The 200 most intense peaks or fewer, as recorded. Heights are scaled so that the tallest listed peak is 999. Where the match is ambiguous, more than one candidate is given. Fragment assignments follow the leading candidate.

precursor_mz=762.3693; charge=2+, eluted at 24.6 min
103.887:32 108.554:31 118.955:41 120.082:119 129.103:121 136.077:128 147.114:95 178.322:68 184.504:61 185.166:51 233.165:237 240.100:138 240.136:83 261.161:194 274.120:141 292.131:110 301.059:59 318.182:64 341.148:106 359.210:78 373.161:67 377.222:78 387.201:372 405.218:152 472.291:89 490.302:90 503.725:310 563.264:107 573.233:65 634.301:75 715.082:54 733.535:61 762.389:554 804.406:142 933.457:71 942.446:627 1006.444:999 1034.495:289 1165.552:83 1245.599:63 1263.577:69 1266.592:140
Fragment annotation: F immonium at 120.082, y1-H2O at 129.103, y1 at 147.114, a2 at 233.165, b2 at 261.161, internal FGS-H2O at 274.120, internal FGS at 292.131, b3 at 318.182, a4 at 377.222, b4-H2O at 387.201, b4 at 405.218, y8++ at 503.725, y4 at 563.264, y5 at 634.301, y8-CH4SO at 942.446, y8 at 1006.444, y11 at 1263.577
Candidates, best first:
1. IFGSIPM[Oxidation]QAC[Carbamidomethyl]QQK: 99%
Modified residues: oxidation on M7 and carbamidomethylation on C10
Molecular formula: C65H106N18O20S2
Calculated mass: 1522.7272 Da
Bond coverage: 7 of 12
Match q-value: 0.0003
Protein match: Zinc finger CCHC domain-containing protein 8 (ZCCHC8, Q6NZY4)
Protein's organism: Homo sapiens
Neutral mass: 1522.724 Da
Order not shown by the fragments: I1-F2, P6-Q8, C10-Q12

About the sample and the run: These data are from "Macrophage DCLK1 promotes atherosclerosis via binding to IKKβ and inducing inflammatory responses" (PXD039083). Species of origin: Homo sapiens. Experimental condition: strain: HEK293T; material: cell lysate immunoprecipitate; genotype: Flag-DCLK1 overexpression; extract: co-immunoprecipitation. Enzymatic digestion was performed using trypsin. Spectra from Q Exactive Plus, fragmentation method HCD.